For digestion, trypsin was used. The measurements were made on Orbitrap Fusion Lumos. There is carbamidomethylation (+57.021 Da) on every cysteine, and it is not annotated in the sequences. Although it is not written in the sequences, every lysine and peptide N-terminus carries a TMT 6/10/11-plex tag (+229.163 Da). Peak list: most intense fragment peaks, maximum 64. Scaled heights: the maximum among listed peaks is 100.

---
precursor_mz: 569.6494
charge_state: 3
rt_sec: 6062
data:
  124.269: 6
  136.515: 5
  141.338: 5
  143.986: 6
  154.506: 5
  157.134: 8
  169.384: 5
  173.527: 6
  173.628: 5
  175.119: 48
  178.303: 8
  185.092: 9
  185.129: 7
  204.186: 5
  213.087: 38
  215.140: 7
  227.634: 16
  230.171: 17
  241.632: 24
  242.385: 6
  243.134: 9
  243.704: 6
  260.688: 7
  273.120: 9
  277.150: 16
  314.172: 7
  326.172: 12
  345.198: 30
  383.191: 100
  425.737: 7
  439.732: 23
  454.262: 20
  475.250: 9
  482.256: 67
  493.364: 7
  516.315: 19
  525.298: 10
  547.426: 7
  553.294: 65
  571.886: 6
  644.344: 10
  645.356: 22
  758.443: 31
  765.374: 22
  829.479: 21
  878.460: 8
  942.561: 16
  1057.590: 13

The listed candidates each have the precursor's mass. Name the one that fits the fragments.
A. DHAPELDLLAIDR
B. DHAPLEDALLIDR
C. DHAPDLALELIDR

It's C: DHAPDLALELIDR. Per candidate, the matched b and y ions number 7 for A, 8 for B and 17 for C.

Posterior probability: 0.99
Peak annotations:
ion	m/z
int(LA-28)	157.134
y1	175.119
int(PD-28)	185.092
int(LA)	185.129
int(PD)	213.087
int(LE-28)	215.140
whole tag	230.171
b2(2+)	241.632
int(LE)	243.134
y2-17	273.120
b3(2+)	277.150
int(ALE)	314.172
int(PDL)	326.172
b1	345.198
b5(2+)	383.191
b6(2+)	439.732
a2	454.262
b7(2+)	475.250
b2	482.256
y4	516.315
a3	525.298
b3	553.294
y5	645.356
y6	758.443
b5	765.374
y7	829.479
b6	878.460
y8	942.561
y9	1057.590